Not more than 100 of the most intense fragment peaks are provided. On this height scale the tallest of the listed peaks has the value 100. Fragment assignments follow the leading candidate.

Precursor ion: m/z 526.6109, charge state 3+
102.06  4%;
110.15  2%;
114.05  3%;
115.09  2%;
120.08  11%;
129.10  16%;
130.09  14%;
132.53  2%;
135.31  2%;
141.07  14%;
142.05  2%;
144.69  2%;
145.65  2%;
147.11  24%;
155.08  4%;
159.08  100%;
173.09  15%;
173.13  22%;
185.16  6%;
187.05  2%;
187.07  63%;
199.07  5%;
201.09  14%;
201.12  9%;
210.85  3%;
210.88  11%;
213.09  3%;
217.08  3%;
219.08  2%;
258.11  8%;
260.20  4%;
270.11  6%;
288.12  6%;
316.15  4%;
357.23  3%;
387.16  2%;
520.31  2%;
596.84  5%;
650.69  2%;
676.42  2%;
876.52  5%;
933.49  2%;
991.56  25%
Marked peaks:
  147.11 y1
  260.20 y2
  520.31 y4
  676.42 y5
  876.52 y7
  991.56 y8
  187.07 b2
  258.11 b3
  387.16 b4
  129.10 y1-H2O
  130.09 y1-NH3
  159.08 a2
  173.09 internal AE-CO
  173.13 internal SI-CO
  199.07 internal ES-H2O
  201.09 internal AE
  201.12 internal SI
  217.08 internal ES
  270.11 internal AES-H2O
  288.12 internal AES
  316.15 internal SID
  357.23 internal SIR
  102.06 E immonium
Possible identities:
* DAAESIDSIRPYIK (99%)
Chemical formula: C69H112N18O24 | Calculated mass: 1576.8097 Da | Precursor error: +0.7 ppm | Matched intensity: 81% | Backbone bonds with an ion: 9 of 13 | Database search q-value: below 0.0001 | Protein's organism: Bacillus subtilis | Neutral mass: 1576.811 Da

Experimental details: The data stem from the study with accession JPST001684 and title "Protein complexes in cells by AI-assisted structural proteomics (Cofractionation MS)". The sample was sourced from Bacillus subtilis subsp. subtilis str. 168. Recorded for this sample: strain: 168. Protease for the digest: trypsin. Instrument = Q Exactive.